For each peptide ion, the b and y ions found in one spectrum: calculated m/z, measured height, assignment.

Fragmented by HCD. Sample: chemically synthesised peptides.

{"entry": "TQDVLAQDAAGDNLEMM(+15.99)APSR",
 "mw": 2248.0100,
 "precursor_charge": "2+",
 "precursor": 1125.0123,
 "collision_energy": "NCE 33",
 "mz": [175.119, 230.114, 345.140, 359.204, 430.241, 444.209, 557.293, 577.276, 708.317, 756.389, 1064.486, 1179.513, 1236.535, 1307.572, 1378.609, 1493.636, 1692.732],
 "intensity": [9, 41, 100, 31, 19, 32, 13, 9, 22, 7, 15, 12, 35, 19, 24, 23, 16],
 "ion": ["y(1)+", "b(2)+", "b(3)+", "y(3)+", "y(4)+", "b(4)+", "b(5)+", "y(5)+", "y(6)+", "b(7)+", "y(9)+", "y(10)+", "y(11)+", "y(12)+", "y(13)+", "y(14)+", "y(16)+"]}

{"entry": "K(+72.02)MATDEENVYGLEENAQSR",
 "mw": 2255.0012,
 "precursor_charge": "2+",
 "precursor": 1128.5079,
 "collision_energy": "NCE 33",
 "mz": [262.151, 332.164, 390.210, 403.201, 461.247, 704.332, 833.375, 877.361, 946.459, 1003.480, 1166.544, 1265.612, 1379.655, 1508.698, 1637.740, 1752.767, 1853.815],
 "intensity": [7, 24, 9, 28, 8, 17, 25, 7, 16, 69, 100, 17, 20, 11, 12, 13, 13],
 "ion": ["y(2)+", "b(2)+", "y(3)+", "b(3)+", "y(4)+", "y(6)+", "y(7)+", "b(7)+", "y(8)+", "y(9)+", "y(10)+", "y(11)+", "y(12)+", "y(13)+", "y(14)+", "y(15)+", "y(16)+"]}

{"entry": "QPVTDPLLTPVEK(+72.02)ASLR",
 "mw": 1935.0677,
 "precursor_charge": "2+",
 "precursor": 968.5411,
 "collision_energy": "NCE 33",
 "mz": [175.119, 226.119, 288.203, 325.187, 375.235, 426.235, 446.272, 646.388, 698.414, 775.431, 971.552, 1072.600, 1185.684, 1298.768, 1395.821, 1510.848, 1611.895, 1710.964],
 "intensity": [14, 6, 2, 12, 2, 2, 5, 10, 3, 3, 73, 51, 30, 6, 100, 10, 11, 5],
 "ion": ["y(1)+", "b(2)+", "y(2)+", "b(3)+", "y(3)+", "b(4)+", "y(4)+", "y(5)+", "y(12)++", "y(6)+", "y(8)+", "y(9)+", "y(10)+", "y(11)+", "y(12)+", "y(13)+", "y(14)+", "y(15)+"]}

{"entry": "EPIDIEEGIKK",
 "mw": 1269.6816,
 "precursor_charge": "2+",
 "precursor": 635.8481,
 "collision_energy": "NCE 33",
 "mz": [147.113, 227.103, 275.208, 388.292, 408.745, 445.313, 455.214, 466.258, 522.800, 571.327, 574.356, 703.398, 816.483, 931.509, 1044.594, 1141.646],
 "intensity": [26, 6, 33, 6, 4, 25, 3, 10, 7, 19, 27, 77, 53, 100, 34, 3],
 "ion": ["y(1)+", "b(2)+", "y(2)+", "y(3)+", "y(7)++", "y(4)+", "b(4)+", "y(8)++", "y(9)++", "y(10)++", "y(5)+", "y(6)+", "y(7)+", "y(8)+", "y(9)+", "y(10)+"]}

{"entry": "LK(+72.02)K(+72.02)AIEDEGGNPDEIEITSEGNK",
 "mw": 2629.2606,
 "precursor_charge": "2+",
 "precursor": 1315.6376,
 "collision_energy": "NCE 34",
 "mz": [261.156, 314.207, 318.177, 447.220, 514.324, 534.252, 585.361, 635.299, 698.445, 748.384, 877.426, 877.428, 990.510, 1119.553, 1331.633, 1445.675, 1502.697, 1559.718, 1688.761, 1803.788],
 "intensity": [9, 90, 39, 20, 93, 58, 61, 100, 11, 36, 49, 49, 29, 17, 74, 7, 6, 19, 9, 10],
 "ion": ["y(2)+", "b(2)+", "y(3)+", "y(4)+", "b(3)+", "y(5)+", "b(4)+", "y(6)+", "b(5)+", "y(7)+", "y(8)+", "b(15)++", "y(9)+", "y(10)+", "y(12)+", "y(13)+", "y(14)+", "y(15)+", "y(16)+", "y(17)+"]}

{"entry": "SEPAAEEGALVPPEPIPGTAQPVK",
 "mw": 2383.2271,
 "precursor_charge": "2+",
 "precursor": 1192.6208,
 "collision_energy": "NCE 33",
 "mz": [147.113, 343.234, 456.209, 471.293, 665.872, 797.452, 842.353, 955.437, 1007.588, 1136.631, 1233.684, 1330.737, 1429.805],
 "intensity": [6, 4, 4, 4, 5, 31, 11, 6, 13, 4, 6, 100, 6],
 "ion": ["y(1)+", "y(3)+", "b(5)+", "y(4)+", "y(13)++", "y(8)+", "b(9)+", "b(10)+", "y(10)+", "y(11)+", "y(12)+", "y(13)+", "y(14)+"]}

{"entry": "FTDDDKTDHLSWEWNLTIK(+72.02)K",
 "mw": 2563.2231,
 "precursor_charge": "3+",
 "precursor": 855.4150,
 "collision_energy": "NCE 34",
 "mz": [147.113, 249.123, 347.229, 460.313, 538.220, 561.361, 638.278, 674.445, 788.488, 938.374, 974.567, 986.020, 1075.433, 1289.689, 1376.721],
 "intensity": [63, 34, 100, 30, 26, 35, 20, 25, 24, 18, 27, 16, 18, 27, 32],
 "ion": ["y(1)+", "b(2)+", "y(2)+", "y(3)+", "b(9)++", "y(4)+", "b(11)++", "y(5)+", "y(6)+", "b(8)+", "y(7)+", "y(15)++", "b(9)+", "y(9)+", "y(10)+"]}

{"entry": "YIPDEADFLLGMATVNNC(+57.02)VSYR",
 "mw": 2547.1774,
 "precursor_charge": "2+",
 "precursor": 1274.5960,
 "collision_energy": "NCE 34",
 "mz": [175.119, 277.155, 338.182, 425.214, 524.283, 684.313, 798.356, 912.399, 951.409, 1011.468, 1064.494, 1112.515, 1183.552, 1314.593, 1371.614, 1484.698, 1597.782, 1744.851, 1859.878, 1930.915],
 "intensity": [15, 3, 6, 13, 3, 4, 5, 22, 3, 12, 3, 29, 41, 20, 100, 49, 25, 11, 8, 4],
 "ion": ["y(1)+", "b(2)+", "y(2)+", "y(3)+", "y(4)+", "y(5)+", "y(6)+", "y(7)+", "b(8)+", "y(8)+", "b(9)+", "y(9)+", "y(10)+", "y(11)+", "y(12)+", "y(13)+", "y(14)+", "y(15)+", "y(16)+", "y(17)+"]}

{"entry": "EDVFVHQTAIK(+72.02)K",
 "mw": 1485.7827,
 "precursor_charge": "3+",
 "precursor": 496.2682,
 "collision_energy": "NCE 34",
 "mz": [147.113, 245.077, 344.145, 347.229, 449.261, 460.313, 498.795, 531.350, 572.330, 621.864, 632.398, 679.377, 760.456, 897.515, 996.584],
 "intensity": [36, 17, 2, 63, 100, 18, 27, 19, 35, 6, 31, 2, 43, 27, 4],
 "ion": ["y(1)+", "b(2)+", "b(3)+", "y(2)+", "y(7)++", "y(3)+", "y(8)++", "y(4)+", "y(9)++", "y(10)++", "y(5)+", "y(11)++", "y(6)+", "y(7)+", "y(8)+"]}

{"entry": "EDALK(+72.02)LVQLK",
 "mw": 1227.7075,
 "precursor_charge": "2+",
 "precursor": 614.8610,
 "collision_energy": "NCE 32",
 "mz": [147.113, 245.077, 260.197, 316.114, 388.255, 400.766, 429.198, 457.308, 487.324, 492.826, 600.408, 629.314, 800.524, 841.467, 913.608, 969.525, 984.645, 1099.672],
 "intensity": [49, 41, 38, 53, 39, 11, 7, 13, 35, 1, 85, 3, 100, 2, 22, 5, 16, 1],
 "ion": ["y(1)+", "b(2)+", "y(2)+", "b(3)+", "y(3)+", "y(6)++", "b(4)+", "y(7)++", "y(4)+", "y(8)++", "y(5)+", "b(5)+", "y(6)+", "b(7)+", "y(7)+", "b(8)+", "y(8)+", "y(9)+"]}